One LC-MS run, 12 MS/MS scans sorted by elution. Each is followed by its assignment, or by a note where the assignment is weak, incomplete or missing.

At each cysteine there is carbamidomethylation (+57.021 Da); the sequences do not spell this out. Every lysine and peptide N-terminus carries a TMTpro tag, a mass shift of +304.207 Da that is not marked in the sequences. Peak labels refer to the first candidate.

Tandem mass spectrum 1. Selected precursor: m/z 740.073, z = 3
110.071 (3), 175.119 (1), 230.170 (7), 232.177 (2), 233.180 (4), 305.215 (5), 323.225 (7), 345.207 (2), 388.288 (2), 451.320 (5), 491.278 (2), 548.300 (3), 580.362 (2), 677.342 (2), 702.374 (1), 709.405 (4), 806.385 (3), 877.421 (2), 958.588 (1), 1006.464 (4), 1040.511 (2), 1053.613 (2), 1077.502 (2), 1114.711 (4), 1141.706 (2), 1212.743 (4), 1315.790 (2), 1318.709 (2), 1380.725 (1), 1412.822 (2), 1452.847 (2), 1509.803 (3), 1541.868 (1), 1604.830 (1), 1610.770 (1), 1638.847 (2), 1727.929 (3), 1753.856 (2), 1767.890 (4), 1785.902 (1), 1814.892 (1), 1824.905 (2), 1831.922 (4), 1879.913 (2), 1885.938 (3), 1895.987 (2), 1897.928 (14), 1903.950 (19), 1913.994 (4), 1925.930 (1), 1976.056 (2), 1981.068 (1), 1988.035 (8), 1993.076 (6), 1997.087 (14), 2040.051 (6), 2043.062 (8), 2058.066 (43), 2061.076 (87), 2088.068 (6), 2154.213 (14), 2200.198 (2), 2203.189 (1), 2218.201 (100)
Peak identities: 305.215: cleaved tag, 451.320: y(1), 491.278: b(2), 548.300: b(3), 580.362: y(2), 677.342: b(4), 709.405: y(3), 806.385: b(5), 877.421: b(6), 1006.464: b(7), 1077.502: b(8), 1141.706: y(4), 1212.743: y(5), 1412.822: y(7), 1509.803: b(9), 1541.868: y(8), 1638.847: b(10), 1727.929: y(10), 1767.890: b(11), 2218.201: parent
Proposed peptides:
* GEGEEAEAKEEK (90%)
Organism: Rattus norvegicus

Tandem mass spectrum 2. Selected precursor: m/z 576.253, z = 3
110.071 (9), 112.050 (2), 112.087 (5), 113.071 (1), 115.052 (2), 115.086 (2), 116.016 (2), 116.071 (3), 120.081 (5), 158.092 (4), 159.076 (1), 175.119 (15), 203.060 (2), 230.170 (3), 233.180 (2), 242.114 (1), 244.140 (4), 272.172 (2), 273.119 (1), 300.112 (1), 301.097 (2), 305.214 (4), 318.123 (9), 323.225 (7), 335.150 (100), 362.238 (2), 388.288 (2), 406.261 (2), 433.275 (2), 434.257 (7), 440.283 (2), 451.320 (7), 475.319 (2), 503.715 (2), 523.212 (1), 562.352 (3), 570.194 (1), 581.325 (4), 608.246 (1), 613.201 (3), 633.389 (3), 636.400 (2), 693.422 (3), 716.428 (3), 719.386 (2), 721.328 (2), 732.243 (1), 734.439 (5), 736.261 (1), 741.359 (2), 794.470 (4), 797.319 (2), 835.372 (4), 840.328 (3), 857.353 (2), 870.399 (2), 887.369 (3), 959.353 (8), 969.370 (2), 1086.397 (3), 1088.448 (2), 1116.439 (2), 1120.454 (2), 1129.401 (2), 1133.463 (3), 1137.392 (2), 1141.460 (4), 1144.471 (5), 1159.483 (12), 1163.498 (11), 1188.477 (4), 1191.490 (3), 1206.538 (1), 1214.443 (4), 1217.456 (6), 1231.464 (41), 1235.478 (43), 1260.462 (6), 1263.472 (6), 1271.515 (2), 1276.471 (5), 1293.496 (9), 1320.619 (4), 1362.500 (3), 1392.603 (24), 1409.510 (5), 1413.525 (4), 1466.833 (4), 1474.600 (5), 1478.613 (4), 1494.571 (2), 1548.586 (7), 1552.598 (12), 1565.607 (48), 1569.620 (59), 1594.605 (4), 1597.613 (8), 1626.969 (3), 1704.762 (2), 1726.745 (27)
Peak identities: 112.087: imm R-NH3, 120.081: imm F, 158.092: y(1)-NH3, 175.119: y(1), 305.214: cleaved tag, 318.123: y(2)-NH3, 335.150: y(2), 406.261: a(1), 434.257: b(1), 581.325: b(2), 608.246: y(5), 721.328: y(6), 741.359: b(3), 835.372: y(7), 969.370: y(8)-NH3, 1129.401: y(9)-NH3, 1206.538: b(7), 1276.471: y(10)-NH3, 1293.496: y(10), 1392.603: b(9), 1726.745: parent
Proposed peptides:
* EFCENLSADCR with a sodium ion in place of a proton (+21.982 Da) (unlocalised) (90%)
Organism: Rattus norvegicus

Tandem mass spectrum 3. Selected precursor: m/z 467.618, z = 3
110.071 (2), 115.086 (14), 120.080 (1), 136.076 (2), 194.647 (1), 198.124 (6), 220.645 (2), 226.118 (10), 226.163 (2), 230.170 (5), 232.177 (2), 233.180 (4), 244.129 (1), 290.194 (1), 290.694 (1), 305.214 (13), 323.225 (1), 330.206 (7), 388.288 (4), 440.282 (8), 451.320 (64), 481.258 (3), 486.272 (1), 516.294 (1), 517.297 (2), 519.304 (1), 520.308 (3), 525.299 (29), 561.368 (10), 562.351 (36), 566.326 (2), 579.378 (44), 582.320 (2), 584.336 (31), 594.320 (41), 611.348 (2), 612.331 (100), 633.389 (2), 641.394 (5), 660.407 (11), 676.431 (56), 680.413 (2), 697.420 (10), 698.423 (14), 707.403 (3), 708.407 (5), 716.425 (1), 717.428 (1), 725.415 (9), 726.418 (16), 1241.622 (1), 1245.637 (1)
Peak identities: 136.076: imm Y, 198.124: int. PQ-CO, 226.118: int. PQ, 226.163: y(1)²⁺, 290.194: y(2)²⁺, 305.214: cleaved tag, 330.206: y(3)-NH3²⁺, 440.282: a(1), 451.320: y(1), 525.299: b(2), 561.368: y(2)-H2O, 562.351: y(2)-NH3, 579.378: y(2), 584.336: a(3), 594.320: b(3)-H2O, 612.331: b(3), 676.431: y(3), 697.420: a(4), 707.403: b(4)-H2O, 725.415: b(4)
Proposed peptides:
* YGSLPQK (95%)
Organism: Rattus norvegicus

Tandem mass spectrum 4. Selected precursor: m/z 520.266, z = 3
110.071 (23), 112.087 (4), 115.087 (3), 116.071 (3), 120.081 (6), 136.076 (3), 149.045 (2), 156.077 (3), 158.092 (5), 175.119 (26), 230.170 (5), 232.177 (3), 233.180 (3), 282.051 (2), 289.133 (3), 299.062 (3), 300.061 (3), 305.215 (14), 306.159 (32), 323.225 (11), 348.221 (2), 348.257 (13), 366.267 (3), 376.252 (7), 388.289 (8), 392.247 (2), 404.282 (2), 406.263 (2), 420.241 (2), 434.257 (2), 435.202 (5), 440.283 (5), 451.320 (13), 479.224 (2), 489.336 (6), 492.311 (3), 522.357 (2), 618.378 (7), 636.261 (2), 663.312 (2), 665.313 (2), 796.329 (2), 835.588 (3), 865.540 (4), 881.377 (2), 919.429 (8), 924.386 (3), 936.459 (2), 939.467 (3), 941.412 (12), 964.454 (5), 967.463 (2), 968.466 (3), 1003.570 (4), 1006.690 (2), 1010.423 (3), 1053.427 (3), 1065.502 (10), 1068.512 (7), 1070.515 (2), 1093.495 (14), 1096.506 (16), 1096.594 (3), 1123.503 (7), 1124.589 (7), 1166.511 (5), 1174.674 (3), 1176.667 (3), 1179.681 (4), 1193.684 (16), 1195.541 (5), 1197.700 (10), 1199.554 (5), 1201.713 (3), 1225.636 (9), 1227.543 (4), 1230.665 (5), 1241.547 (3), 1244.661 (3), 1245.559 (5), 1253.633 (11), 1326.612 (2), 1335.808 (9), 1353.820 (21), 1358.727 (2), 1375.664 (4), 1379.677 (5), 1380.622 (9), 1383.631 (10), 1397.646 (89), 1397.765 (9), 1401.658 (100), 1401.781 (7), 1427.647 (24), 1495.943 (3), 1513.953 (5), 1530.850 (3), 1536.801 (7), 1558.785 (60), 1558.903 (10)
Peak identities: 112.087: imm R-NH3, 158.092: y(1)-NH3, 175.119: y(1), 289.133: y(2)-NH3, 305.215: cleaved tag, 306.159: y(2), 348.257: a(1), 376.252: b(1), 435.202: y(3), 489.336: b(2), 663.312: y(5), 919.429: y(7), 1053.427: y(8)-NH3, 1096.594: a(7), 1124.589: b(7), 1166.511: y(9)-NH3, 1225.636: a(8), 1253.633: b(8), 1558.785: parent
Proposed peptides:
* ALEQQVEEMR with a sodium ion in place of a proton (+21.982 Da) (unlocalised) (90%)
Organism: Rattus norvegicus

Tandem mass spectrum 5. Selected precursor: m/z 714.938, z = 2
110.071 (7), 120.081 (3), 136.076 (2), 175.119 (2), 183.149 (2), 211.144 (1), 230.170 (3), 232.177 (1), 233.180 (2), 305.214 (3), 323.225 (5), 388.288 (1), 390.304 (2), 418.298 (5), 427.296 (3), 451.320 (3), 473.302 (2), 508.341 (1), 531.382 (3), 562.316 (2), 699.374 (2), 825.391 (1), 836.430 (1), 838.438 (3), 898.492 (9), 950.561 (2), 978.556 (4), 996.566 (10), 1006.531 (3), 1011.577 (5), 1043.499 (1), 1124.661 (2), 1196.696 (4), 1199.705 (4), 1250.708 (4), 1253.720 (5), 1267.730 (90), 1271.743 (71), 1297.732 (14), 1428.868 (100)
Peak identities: 305.214: cleaved tag, 390.304: a(1), 418.298: b(1), 451.320: y(1), 531.382: b(2), 898.492: y(6), 950.561: a(7), 978.556: b(7), 1011.577: y(7), 1428.868: parent
Proposed peptides:
* IIPGAAEK plus a sodium ion in place of a proton (+21.982 Da), site not determined (25%)
* LLSQTMK (10%)
* something unlisted (65%)

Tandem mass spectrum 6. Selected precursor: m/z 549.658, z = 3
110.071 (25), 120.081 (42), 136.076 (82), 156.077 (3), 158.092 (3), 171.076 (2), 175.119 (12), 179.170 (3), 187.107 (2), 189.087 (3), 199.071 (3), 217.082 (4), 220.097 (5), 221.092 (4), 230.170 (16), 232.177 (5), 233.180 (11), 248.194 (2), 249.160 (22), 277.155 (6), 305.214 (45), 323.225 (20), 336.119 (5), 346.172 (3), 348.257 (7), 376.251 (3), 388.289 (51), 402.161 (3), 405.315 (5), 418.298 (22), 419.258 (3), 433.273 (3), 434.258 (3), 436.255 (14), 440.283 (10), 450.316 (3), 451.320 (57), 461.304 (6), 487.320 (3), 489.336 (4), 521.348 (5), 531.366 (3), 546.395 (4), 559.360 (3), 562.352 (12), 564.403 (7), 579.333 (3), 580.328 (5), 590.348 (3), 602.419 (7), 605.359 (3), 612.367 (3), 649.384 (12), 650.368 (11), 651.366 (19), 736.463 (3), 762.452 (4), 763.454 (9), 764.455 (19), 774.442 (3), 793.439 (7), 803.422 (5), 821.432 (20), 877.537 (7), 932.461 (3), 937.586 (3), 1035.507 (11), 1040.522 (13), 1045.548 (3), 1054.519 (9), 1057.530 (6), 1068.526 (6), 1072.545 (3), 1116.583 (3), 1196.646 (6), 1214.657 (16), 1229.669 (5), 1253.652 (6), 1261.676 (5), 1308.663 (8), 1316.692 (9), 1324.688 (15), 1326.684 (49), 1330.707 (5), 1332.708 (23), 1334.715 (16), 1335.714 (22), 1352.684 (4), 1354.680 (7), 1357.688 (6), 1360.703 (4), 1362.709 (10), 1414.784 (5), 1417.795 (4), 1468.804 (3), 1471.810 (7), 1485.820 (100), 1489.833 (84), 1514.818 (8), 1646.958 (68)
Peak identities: none
Proposed peptides: no peptide assigned

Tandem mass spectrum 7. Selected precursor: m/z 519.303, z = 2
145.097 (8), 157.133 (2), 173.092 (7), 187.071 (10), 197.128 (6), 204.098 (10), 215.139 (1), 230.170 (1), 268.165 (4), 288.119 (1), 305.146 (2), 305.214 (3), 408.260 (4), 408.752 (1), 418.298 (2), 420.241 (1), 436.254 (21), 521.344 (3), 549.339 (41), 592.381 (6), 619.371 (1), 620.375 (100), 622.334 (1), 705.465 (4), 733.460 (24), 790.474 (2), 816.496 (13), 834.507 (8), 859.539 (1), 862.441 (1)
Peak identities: 145.097: int. TA-CO, 173.092: int. TA, 187.071: y(2)-NH3, 197.128: int. IT-H2O, 204.098: y(2), 215.139: int. IT, 288.119: y(3)-NH3, 305.146: y(3), 305.214: cleaved tag, 408.260: a(1), 436.254: b(1), 521.344: a(2), 549.339: b(2), 592.381: a(3), 620.375: b(3), 705.465: a(4), 733.460: b(4), 816.496: b(5)-H2O, 834.507: b(5)
Proposed peptides:
* MLAITAN (95%)
Organism: Rattus norvegicus

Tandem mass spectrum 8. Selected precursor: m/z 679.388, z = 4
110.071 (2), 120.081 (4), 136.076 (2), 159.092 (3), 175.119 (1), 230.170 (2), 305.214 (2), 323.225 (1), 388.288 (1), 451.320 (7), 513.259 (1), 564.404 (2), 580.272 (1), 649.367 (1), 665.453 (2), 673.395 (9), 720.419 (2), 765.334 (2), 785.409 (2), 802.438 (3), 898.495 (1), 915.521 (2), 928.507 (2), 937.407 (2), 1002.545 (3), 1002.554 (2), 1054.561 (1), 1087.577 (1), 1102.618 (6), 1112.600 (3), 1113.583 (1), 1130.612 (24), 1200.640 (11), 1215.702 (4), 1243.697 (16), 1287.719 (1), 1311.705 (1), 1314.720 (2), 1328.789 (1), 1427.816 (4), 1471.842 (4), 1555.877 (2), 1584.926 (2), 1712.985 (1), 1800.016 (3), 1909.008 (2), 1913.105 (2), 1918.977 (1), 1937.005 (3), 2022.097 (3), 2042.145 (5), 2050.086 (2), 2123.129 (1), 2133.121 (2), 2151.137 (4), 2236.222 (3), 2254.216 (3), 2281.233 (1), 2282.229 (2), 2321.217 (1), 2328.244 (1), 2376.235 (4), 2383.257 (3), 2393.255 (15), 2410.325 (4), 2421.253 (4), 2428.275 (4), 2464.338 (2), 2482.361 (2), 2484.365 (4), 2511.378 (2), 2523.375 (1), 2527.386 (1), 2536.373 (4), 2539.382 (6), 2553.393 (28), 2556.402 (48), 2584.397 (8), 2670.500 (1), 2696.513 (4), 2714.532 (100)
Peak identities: none
Proposed peptides: unassigned

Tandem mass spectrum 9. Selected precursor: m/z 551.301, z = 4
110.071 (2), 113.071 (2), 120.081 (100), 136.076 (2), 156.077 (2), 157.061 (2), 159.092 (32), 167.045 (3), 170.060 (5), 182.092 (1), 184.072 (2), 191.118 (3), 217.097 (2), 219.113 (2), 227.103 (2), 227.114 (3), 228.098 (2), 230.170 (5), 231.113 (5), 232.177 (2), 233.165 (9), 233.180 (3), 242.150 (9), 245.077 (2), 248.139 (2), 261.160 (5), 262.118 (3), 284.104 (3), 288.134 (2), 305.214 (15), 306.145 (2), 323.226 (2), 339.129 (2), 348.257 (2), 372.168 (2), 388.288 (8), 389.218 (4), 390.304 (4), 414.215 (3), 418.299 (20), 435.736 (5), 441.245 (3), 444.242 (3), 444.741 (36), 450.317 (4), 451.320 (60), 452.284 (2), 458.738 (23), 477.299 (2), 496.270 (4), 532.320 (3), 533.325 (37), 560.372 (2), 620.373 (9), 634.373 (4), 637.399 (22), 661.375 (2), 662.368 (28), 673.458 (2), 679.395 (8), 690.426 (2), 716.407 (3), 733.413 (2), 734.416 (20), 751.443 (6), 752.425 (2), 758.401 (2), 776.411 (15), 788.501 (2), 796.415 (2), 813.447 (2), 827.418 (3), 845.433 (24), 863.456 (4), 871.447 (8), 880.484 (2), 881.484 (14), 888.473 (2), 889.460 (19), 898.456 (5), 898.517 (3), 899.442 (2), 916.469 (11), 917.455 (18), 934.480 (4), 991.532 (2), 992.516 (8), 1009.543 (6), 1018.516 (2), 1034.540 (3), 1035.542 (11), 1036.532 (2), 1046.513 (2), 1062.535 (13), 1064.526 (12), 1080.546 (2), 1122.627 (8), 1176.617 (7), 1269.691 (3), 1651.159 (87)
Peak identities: none
Proposed peptides: no reliable match

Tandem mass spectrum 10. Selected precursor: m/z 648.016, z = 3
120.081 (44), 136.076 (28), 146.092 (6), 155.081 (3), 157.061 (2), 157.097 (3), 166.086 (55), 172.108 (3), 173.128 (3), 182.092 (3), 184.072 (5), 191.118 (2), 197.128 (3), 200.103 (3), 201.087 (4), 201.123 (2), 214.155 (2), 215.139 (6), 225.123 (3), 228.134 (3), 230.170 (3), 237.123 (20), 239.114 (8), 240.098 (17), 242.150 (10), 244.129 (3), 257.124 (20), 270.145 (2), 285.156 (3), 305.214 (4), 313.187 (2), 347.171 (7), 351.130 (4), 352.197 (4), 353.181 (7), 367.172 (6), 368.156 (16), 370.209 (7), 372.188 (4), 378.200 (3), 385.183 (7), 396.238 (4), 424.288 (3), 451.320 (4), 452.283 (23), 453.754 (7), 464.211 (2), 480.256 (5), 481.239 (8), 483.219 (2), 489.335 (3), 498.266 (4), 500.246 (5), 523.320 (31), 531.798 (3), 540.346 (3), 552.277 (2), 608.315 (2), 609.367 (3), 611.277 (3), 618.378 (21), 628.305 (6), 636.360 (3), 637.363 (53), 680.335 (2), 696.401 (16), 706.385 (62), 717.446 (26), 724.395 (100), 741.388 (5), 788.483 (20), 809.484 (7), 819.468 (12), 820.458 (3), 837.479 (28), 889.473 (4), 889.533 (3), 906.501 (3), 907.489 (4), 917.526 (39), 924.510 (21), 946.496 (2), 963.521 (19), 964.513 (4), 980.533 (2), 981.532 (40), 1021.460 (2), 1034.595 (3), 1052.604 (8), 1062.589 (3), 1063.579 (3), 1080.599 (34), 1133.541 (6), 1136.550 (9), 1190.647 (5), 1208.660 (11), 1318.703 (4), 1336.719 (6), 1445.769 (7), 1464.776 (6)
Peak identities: 120.081: imm F, 157.097: int. GV, 166.086: y(1), 172.108: int. QA-CO, 173.128: int. SL-CO, 200.103: int. QA, 201.123: int. SL, 214.155: int. QL-CO, 228.134: int. VQ, 237.123: y(2), 242.150: int. QL, 244.129: int. SGV, 257.124: int. QQ, 285.156: int. GVQ, 305.214: cleaved tag, 313.187: int. LQA, 347.171: y(3)-H2O, 370.209: int. QQL, 372.188: int. SGVQ, 385.183: int. QQQ, 424.288: a(1), 452.283: b(1), 498.266: int. QQQL, 523.320: b(2), 609.367: a(3), 637.363: b(3), 696.401: a(4), 706.385: b(4)-H2O, 724.395: b(4), 809.484: a(5), 819.468: b(5)-H2O, 820.458: b(5)-NH3, 837.479: b(5), 906.501: b(6)-H2O, 907.489: b(6)-NH3, 924.510: b(6), 963.521: b(7)-H2O, 964.513: b(7)-NH3, 981.532: b(7), 1052.604: a(8), 1062.589: b(8)-H2O, 1063.579: b(8)-NH3, 1080.599: b(8), 1190.647: b(9)-H2O, 1208.660: b(9), 1318.703: b(10)-H2O, 1336.719: b(10), 1464.776: b(11)
Proposed peptides:
* FANSLSGVQQQLQAF (99%)

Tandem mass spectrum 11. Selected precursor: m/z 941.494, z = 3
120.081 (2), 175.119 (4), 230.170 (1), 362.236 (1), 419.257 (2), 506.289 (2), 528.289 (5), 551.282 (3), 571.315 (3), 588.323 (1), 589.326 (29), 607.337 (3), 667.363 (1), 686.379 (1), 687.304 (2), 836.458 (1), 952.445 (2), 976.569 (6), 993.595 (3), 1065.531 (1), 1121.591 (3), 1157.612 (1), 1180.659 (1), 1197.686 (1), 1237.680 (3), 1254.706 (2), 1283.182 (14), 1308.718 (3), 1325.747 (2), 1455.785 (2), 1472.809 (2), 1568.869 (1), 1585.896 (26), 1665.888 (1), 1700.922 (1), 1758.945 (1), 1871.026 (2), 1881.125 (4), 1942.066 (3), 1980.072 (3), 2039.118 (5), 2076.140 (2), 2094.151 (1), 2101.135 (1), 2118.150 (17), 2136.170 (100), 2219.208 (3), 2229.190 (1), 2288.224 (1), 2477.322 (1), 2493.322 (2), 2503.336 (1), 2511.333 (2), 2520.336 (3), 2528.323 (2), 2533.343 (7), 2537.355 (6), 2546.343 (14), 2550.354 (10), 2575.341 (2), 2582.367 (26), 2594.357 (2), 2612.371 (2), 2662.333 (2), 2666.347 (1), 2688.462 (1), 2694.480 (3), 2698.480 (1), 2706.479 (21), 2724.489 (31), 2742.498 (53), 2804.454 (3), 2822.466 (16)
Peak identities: 120.081: imm F, 175.119: y(1), 362.236: b(1), 419.257: b(2), 506.289: b(3), 528.289: y(5), 551.282: int. PPALGD, 589.326: b(4)-H3PO4, 667.363: y(6)-NH3, 686.379: b(5)-H3PO4, 687.304: b(4), 952.445: b(7), 976.569: y(9)-NH3, 993.595: y(9), 1065.531: b(8), 1180.659: y(11)-NH3, 1197.686: y(11), 1237.680: y(12)-NH3, 1254.706: y(12), 1308.718: y(13)-NH3, 1325.747: y(13), 1455.785: y(14)-NH3, 1472.809: y(14), 1568.869: y(15)-NH3, 1585.896: y(15), 1700.922: y(16), 1871.026: y(18), 1942.066: y(19), 2039.118: y(20), 2118.150: y(21)-H2O, 2136.170: y(21), 2219.208: y(22)-H3PO4, 2822.466: parent
Proposed peptides:
* GGST[Phospho]PPALGDLFAGGFPVLRPAGQR (98%)
Organism: Rattus norvegicus

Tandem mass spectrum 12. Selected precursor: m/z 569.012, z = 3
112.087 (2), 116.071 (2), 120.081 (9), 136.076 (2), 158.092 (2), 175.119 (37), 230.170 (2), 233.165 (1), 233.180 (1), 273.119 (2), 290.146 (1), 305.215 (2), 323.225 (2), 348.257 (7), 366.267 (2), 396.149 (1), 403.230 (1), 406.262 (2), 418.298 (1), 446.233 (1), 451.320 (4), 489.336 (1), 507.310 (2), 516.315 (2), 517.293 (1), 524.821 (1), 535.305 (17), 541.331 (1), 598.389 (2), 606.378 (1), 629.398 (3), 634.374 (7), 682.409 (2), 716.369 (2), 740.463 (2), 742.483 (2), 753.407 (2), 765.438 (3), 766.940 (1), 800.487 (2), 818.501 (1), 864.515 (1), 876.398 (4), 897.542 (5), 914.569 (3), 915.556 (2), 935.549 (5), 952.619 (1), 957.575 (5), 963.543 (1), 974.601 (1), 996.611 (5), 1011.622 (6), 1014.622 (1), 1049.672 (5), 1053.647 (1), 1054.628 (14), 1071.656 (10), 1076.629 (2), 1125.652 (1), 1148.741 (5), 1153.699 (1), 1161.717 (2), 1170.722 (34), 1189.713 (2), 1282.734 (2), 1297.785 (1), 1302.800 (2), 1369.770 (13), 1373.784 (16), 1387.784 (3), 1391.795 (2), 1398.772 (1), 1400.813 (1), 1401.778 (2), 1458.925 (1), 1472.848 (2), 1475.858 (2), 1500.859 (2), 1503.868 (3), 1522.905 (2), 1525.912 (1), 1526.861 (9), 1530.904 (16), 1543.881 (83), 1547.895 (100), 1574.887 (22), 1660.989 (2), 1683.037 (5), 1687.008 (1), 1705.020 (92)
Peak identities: none
Proposed peptides: none found

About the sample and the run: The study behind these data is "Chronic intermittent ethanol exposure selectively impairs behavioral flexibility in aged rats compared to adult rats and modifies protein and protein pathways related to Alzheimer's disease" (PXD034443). The sample comes from Rattus norvegicus. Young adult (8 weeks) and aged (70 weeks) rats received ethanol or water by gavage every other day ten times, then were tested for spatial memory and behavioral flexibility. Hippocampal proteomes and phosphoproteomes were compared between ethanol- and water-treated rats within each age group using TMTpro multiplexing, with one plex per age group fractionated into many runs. Conditions of this sample: material: hippocampus; time: aged (70 weeks old at start); tmt mix: ethanol gavage and water gavage rats; fraction: 11. Protease: trypsin. Spectra were acquired on Q Exactive HF.